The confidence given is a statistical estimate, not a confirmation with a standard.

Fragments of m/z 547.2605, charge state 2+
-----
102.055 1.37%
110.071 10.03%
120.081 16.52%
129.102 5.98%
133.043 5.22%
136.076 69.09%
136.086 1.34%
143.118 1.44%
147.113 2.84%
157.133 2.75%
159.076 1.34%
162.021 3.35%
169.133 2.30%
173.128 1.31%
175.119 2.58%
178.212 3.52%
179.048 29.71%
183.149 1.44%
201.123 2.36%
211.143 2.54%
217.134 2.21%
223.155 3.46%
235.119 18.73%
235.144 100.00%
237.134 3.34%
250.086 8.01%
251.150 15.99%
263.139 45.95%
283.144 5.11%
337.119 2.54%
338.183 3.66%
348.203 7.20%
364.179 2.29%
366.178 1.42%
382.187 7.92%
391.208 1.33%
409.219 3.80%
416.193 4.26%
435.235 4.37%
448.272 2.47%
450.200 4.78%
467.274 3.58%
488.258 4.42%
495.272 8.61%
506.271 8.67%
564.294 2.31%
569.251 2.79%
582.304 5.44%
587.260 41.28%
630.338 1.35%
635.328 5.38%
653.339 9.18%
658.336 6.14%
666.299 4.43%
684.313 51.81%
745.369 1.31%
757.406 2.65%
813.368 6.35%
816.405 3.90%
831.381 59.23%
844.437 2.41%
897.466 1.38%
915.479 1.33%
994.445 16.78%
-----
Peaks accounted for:
a2: 235.14
imm(Y): 136.08
y7: 831.38
y6: 684.31
b2: 263.14
y5: 587.26
y1: 179.05
int. PH: 235.12
y8: 994.45
imm(F): 120.08
int. HL: 251.15
imm(H): 110.07
int. PHLSA: 506.27
int. FPHL: 495.27
y2: 250.09
int. FPH: 382.19
int. PHL: 348.20
y7-H2O: 813.37
imm(C(cam)): 133.04
y4: 450.20
y6-H2O: 666.30
int. PHLS: 435.24
y7^2: 416.19
int. HLSA: 409.22
int. HLS: 338.18
int. HL-CO: 223.16
y5-H2O: 569.25
b6: 757.41
y3: 337.12
b7: 844.44
int. LS: 201.12
b8-H2O: 897.47
int. SA: 159.08
b8: 915.48
int. LS-CO: 173.13
Top hit: VYFPHLSAC(cam) (firm)
Elemental formula: C51H72N12O13S
Cleavages seen: 8 of 8
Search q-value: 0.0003
Observed mass: 1092.506 Da
Residues whose order the peaks leave open: none

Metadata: Conditions of this sample: run type: standard; material: synthetic tryptic peptide pool. Data were collected with HCD fragmentation on Orbitrap Fusion ETD. The sample consists of synthetic peptides.